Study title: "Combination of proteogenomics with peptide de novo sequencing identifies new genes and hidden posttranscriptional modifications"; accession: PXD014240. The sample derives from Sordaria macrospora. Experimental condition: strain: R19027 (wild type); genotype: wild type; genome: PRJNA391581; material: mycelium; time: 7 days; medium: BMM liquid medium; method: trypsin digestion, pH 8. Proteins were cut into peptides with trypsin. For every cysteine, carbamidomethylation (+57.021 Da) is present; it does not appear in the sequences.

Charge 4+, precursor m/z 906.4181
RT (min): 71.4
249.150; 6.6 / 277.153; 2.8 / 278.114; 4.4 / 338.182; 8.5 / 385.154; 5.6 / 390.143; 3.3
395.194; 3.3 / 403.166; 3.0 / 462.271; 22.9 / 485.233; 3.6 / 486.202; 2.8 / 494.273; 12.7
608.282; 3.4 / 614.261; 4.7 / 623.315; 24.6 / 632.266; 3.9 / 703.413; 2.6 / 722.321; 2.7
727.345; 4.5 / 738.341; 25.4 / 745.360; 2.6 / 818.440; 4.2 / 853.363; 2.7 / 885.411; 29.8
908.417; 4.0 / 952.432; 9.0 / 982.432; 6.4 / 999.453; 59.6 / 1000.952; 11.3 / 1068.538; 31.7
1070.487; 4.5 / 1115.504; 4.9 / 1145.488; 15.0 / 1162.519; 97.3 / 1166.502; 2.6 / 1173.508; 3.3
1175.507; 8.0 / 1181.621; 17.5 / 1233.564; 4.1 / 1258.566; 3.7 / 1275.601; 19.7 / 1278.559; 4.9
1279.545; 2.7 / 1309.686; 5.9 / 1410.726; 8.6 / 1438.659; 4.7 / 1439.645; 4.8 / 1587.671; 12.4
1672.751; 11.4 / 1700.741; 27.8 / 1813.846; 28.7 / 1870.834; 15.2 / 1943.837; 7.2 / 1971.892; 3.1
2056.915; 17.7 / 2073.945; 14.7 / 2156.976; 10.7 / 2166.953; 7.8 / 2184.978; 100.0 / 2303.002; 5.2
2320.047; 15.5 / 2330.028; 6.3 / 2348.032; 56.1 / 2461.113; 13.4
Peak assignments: {"int(YI)": 277.153, "int(YN)": 278.114, "y2": 338.182, "y4": 494.273, "b6": 608.282, "y5": 623.315, "b7": 722.321, "y6": 738.341, "b8": 853.363, "y7": 885.411, "b9": 952.432, "y8-NH3": 982.432, "y8": 999.453, "y27+++": 1070.487, "b10": 1115.504, "y9-NH3": 1145.488, "y9": 1162.519, "y10-NH3": 1258.566, "y10": 1275.601, "b11": 1278.559, "y11": 1438.659, "b14": 1587.671, "a15": 1672.751, "b15": 1700.741, "b16": 1813.846, "b19": 2056.915, "a20": 2156.976, "b20-H2O": 2166.953, "b20": 2184.978, "a21": 2320.047, "b21-H2O": 2330.028, "b21": 2348.032, "b22": 2461.113}
Best match: LQGDGHNMVYYHDGILGEGQYIYNFDEGVYR [very high, 99%]
PTMs: none
Elemental formula: C163H228N42O51S
Calculated mass: 3621.6259 Da
Protein: Peptidase S8/S53 domain-containing protein (SMACR_00009, A0A8S8ZDY1)
Taxon: Sordaria macrospora